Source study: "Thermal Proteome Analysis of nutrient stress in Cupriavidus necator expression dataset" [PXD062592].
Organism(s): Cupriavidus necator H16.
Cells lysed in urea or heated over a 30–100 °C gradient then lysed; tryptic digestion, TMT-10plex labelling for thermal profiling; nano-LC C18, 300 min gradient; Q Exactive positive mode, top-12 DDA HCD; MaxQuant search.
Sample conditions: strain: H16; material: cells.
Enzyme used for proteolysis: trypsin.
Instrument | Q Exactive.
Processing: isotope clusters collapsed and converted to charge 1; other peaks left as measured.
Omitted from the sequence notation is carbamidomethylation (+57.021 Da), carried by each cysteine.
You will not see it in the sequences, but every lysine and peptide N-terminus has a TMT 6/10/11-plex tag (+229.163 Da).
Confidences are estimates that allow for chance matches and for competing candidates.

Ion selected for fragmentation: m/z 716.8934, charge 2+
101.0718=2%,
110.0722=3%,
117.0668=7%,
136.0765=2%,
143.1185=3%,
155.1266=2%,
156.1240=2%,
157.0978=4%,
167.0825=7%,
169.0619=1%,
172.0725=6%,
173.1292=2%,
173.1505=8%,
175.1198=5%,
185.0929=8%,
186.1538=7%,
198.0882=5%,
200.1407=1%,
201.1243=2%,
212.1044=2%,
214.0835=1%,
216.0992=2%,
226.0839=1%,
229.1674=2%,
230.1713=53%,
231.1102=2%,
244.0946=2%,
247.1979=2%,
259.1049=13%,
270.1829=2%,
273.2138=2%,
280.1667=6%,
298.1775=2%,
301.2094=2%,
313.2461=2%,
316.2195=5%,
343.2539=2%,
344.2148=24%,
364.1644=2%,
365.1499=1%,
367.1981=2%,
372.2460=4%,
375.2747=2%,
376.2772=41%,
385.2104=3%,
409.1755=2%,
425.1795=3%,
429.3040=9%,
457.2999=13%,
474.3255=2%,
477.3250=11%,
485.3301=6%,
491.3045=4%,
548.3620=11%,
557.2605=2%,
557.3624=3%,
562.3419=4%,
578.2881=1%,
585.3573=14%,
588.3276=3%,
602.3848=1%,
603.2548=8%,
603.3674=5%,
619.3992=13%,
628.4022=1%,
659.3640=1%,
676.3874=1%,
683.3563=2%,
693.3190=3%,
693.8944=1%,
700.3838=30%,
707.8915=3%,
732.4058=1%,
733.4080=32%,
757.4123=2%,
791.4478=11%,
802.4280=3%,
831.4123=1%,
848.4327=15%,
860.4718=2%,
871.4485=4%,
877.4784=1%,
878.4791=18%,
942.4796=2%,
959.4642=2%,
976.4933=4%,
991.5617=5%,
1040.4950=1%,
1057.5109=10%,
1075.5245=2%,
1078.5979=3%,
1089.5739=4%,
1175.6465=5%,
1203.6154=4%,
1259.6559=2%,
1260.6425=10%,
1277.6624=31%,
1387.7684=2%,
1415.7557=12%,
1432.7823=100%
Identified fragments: 376.2772 [y1 +K], 491.3045 [y2 +D], 562.3419 [y3 +A], 676.3874 [y4 +N], 733.4080 [y5 +G], 848.4327 [y6 +N[+0.9840]], 976.4933 [y7 +Q], 1089.5739 [y8 +L], 344.2148 [b1 +N], 457.2999 [b2 +L], 585.3573 [b3 +Q], 700.3838 [b4 +N[+0.9840]], 757.4123 [b5 +G], 871.4485 [b6 +N], 942.4796 [b7 +A], 1057.5109 [b8 +D], 659.3640 [y4-17], 831.4123 [y6-17], 959.4642 [y7-17], 683.3563 [b4-17], 1040.4950 [b8-17], 316.2195 [a1], 429.3040 [a2], 557.3624 [a3], 707.8915 [p-18^2], 1432.7823 [p], 101.0718 [imm(Q)], 230.1713 [tag ion]
Proposed sequence: NLQN[+0.9840]GNADK, probability 99%
Modified residues: deamidation on N4
Backbone bonds with an ion: 8 of 8
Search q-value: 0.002
Stretches of unproven order: none